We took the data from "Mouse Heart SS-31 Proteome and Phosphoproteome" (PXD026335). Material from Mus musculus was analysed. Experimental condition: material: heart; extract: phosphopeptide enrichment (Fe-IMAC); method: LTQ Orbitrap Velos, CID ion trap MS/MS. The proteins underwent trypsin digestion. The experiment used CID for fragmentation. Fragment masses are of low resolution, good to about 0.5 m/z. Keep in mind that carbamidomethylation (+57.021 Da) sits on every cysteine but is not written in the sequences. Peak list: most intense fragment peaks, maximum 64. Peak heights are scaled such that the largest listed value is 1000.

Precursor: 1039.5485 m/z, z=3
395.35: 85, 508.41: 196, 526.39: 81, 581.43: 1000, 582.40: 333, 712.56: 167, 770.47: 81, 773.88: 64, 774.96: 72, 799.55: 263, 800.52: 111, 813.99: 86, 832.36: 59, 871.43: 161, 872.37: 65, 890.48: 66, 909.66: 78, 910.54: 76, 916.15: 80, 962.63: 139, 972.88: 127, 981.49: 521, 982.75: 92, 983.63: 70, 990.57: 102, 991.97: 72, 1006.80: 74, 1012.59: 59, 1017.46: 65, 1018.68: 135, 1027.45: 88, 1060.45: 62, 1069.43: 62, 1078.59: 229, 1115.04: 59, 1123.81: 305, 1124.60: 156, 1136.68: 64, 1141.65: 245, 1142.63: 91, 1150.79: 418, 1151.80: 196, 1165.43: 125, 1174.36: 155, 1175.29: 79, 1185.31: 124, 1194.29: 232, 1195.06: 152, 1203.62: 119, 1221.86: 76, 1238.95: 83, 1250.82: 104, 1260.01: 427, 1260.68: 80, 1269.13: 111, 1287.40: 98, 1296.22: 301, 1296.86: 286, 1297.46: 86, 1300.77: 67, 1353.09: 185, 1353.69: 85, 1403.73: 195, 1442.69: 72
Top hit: (+27.99)-AVLTIDETGTEAAAATVLQVATYSMPPIVR
How sure: possible
Observed mass: 3115.624 Da
What each peak is:
* 395.35 = b4-H2O
* 508.41 = b5-H2O
* 526.39 = b5
* 581.43 = y5
* 582.40 = y5 M+1
* 712.56 = y6
* 770.47 = b7
* 799.55 = y7
* 800.52 = y7 M+1
* 871.43 = b8
* 872.37 = b8 M+1
* 962.63 = y8
* 991.97 = b20^2
* 1012.59 = b10-NH3
* 1018.68 = b21-H2O^2
* 1123.81 = y22^2
* 1150.79 = b23-H2O^2
* 1165.43 = y23-H2O^2
* 1174.36 = y23^2
* 1194.29 = b24-H2O^2
* 1238.95 = y24^2
* 1260.01 = b25-H2O^2
* 1269.13 = b25^2
* 1287.40 = y25-H2O^2
* 1296.22 = y25^2
* 1300.77 = b13
* 1353.09 = y26^2
* 1353.69 = b14-H2O
* 1442.69 = b15